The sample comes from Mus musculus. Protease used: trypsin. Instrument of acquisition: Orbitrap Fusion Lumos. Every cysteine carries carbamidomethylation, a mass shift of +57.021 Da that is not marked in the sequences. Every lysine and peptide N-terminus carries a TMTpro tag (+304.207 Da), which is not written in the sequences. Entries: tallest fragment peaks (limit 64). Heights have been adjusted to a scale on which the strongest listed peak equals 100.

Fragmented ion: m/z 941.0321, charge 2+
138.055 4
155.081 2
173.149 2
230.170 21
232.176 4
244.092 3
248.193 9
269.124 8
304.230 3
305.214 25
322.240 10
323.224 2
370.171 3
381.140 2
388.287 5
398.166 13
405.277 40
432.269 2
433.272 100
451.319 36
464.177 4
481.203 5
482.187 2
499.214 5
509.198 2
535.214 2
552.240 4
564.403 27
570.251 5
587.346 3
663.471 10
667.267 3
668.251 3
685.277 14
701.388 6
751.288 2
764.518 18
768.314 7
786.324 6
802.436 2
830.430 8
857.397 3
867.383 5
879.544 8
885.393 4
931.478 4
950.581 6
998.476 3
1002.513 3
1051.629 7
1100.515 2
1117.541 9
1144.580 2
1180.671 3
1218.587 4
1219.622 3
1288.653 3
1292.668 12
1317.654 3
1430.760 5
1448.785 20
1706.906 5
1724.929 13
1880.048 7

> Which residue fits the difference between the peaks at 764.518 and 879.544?
The gap is 115.026, which matches aspartate (D), residue mass 115.027.

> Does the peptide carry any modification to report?
No modifications to list.

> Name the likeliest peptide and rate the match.
QPGNETADTVLK
Confidence: very high, 99%

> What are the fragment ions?
PG internal at 155.081; NE internal at 244.092; PGN internal at 269.124; intact tag at 305.214; PGNE internal at 398.166; a1 at 405.277; b1 at 433.272; y1 at 451.319; PGNET internal at 499.214; y2 at 564.403; PGNETA internal at 570.251; b3 at 587.346; y3 at 663.471; b4 at 701.388; y4 at 764.518; a5 at 802.436; b5 at 830.430; y5 at 879.544; b6 at 931.478; y6 at 950.581; b7 at 1002.513; y7 at 1051.629; b8-NH3 at 1100.515; b8 at 1117.541; y8 at 1180.671; b9 at 1218.587; b10 at 1317.654; y11 at 1448.785

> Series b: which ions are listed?
b1, b3, b4, b5, b6, b7, b8, b9 and b10.

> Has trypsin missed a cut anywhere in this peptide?
No, none.

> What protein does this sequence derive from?
Prefoldin subunit 3 (Vbp1, P61759), residues 39 to 50.

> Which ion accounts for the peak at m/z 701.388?
mz=701.388; ion=b4; description=the first 4 residues (QPGN), charge 1+